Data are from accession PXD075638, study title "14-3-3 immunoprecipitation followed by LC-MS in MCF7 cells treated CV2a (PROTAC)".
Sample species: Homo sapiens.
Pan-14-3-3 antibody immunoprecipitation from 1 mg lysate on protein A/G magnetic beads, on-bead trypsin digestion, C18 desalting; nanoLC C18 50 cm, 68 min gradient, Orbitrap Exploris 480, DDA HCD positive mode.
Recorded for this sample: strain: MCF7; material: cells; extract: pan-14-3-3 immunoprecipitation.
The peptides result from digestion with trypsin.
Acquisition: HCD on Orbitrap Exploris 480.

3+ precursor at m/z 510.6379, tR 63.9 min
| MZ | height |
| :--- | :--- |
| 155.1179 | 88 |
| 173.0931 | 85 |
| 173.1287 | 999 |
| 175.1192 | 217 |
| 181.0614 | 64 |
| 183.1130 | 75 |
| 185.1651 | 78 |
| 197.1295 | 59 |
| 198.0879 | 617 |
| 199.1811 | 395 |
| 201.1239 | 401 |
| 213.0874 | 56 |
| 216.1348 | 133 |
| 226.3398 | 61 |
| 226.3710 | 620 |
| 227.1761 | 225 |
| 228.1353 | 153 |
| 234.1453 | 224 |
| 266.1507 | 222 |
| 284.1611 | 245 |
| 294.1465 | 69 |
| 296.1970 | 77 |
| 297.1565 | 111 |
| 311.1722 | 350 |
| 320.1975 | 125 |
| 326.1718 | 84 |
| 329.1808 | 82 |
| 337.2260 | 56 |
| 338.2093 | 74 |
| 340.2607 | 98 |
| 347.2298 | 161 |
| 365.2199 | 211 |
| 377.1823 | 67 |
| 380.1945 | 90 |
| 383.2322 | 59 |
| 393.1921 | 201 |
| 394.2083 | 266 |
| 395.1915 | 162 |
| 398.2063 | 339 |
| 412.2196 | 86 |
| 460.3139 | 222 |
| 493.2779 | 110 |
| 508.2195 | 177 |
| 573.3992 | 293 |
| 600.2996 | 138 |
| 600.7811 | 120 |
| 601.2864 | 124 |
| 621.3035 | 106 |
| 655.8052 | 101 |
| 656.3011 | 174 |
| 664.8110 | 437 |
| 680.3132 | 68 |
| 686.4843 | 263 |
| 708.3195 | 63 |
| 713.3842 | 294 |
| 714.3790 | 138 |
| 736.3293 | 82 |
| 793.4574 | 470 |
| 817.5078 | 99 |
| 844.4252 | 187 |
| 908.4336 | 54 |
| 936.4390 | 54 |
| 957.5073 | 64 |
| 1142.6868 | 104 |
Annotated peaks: {"b7": 713.38, "y5": 573.40, "y6": 686.48, "y2": 234.15, "y4": 460.31, "b8": 844.43, "y3": 347.23, "b6": 600.30, "y2-18": 216.13, "y10": 1142.69, "b2": 173.09, "b9": 957.51}
Hits:
1. ATSKPDIMIILLSK [99%]
Calculated monoisotopic mass: 1528.8899 Da; Mass error: +1.3 ppm; Intensity explained: 18%; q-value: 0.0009; From protein: Protein TANC2 (TANC2, Q9HCD6); Residues: 1233-1246; Neutral mass: 1528.892 Da; Peptide ends: one end was not made by the enzyme; Order not shown by the fragments: A1-T2, S3-K4, P5-D6, S13-K14